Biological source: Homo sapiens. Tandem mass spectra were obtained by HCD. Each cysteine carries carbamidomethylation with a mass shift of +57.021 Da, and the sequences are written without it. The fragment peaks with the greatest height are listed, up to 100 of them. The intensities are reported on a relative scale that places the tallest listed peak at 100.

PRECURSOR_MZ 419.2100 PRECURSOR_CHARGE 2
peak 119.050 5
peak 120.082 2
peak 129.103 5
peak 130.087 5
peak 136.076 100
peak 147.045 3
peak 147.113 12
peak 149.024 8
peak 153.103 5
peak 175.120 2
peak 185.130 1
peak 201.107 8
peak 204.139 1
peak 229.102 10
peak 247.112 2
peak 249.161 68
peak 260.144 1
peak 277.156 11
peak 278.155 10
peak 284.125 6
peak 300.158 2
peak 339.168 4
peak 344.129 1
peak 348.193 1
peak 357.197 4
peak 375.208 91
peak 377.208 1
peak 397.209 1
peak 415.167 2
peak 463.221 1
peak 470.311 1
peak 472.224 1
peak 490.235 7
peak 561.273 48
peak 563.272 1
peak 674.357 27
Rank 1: YLADPMK
Confidence: strong
Modified residues: none | Formula: C38H60N8O11S | Theoretical neutral mass: 836.4102 Da | Error: -5.7 ppm | Explained intensity: 92% | Cleavages seen: 6 of 6 | Source protein: Signal recognition particle 9 kDa protein (SRP9, P49458) | Location: 18-24
Fragment matches: 129.103 -> y1-H2O, 130.087 -> y1-NH3, 136.076 -> imm. Y, 147.113 -> y1, 185.130 -> int. LA, 201.107 -> int. PM-CO, 229.102 -> int. PM, 249.161 -> a2, 260.144 -> y2-H2O, 277.156 -> b2, 278.155 -> y2, 284.125 -> int. ADP, 300.158 -> int. LAD, 344.129 -> int. DPM, 348.193 -> b3, 357.197 -> y3-H2O, 375.208 -> y3, 397.209 -> int. LADP, 415.167 -> int. ADPM, 463.221 -> b4, 472.224 -> y4-H2O, 490.235 -> y4, 561.273 -> y5, 674.357 -> y6